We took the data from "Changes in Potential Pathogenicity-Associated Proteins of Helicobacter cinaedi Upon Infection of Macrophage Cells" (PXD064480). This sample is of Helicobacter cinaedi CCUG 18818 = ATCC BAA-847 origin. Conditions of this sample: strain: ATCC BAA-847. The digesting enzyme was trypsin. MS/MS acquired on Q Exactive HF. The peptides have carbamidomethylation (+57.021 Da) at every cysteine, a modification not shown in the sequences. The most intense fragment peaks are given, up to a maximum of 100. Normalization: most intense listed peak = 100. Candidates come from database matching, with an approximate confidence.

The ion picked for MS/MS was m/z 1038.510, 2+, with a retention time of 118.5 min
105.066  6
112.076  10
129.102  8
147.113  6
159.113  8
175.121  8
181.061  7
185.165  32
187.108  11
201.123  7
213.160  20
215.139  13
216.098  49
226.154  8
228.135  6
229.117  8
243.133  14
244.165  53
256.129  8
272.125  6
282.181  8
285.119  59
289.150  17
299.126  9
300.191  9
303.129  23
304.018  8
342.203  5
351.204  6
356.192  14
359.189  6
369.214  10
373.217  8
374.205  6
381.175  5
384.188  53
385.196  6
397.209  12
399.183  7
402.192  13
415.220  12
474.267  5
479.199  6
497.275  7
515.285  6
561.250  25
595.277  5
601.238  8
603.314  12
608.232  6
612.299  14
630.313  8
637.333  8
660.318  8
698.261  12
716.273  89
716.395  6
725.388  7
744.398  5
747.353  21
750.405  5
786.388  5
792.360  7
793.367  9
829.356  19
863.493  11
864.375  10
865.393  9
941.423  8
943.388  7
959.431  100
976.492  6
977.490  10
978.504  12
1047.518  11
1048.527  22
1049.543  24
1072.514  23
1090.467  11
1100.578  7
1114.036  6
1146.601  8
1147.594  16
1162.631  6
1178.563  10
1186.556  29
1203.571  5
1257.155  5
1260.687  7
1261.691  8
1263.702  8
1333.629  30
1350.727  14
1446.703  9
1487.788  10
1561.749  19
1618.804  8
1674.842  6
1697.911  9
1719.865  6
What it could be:
1) SQSVIDLFNLPDSVSDDPK (99%)
Modifications: none
Chemical formula: C90H142N22O34
Monoisotopic mass: 2075.0059 Da
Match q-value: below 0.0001
Taxon: Helicobacter cinaedi
Fragment annotation:
* 147.113 = y1
* 244.165 = y2
* 359.189 = y3
* 561.250 = y5
* 660.318 = y6
* 747.353 = y7
* 959.431 = y9
* 1072.514 = y10
* 1186.556 = y11
* 1333.629 = y12
* 1446.703 = y13
* 1561.749 = y14
* 216.098 = b2
* 303.129 = b3
* 515.285 = b5
* 630.313 = b6
* 129.102 = y1-H2O
* 226.154 = y2-H2O
* 941.423 = y9-H2O
* 285.119 = b3-H2O
* 384.188 = b4-H2O
* 497.275 = b5-H2O
* 612.299 = b6-H2O
* 725.388 = b7-H2O
* 159.113 = int(SV-CO)
* 185.165 = int(VI-CO)
* 187.108 = int(SV)
* 201.123 = int(ID-CO)
* 213.160 = int(VI)
* 228.135 = int(NL)
* 229.117 = int(ID)
* 282.181 = int(SVI-H2O)
* 300.191 = int(SVI)
* 342.203 = int(IDL)
* 415.220 = int(SVID)
Likely co-fragmented peptide: ELITGGNELVALAAIESGCR [z=2] - b2 243.133, y4 479.199, y9 976.492, y10 1047.518, y11 1146.601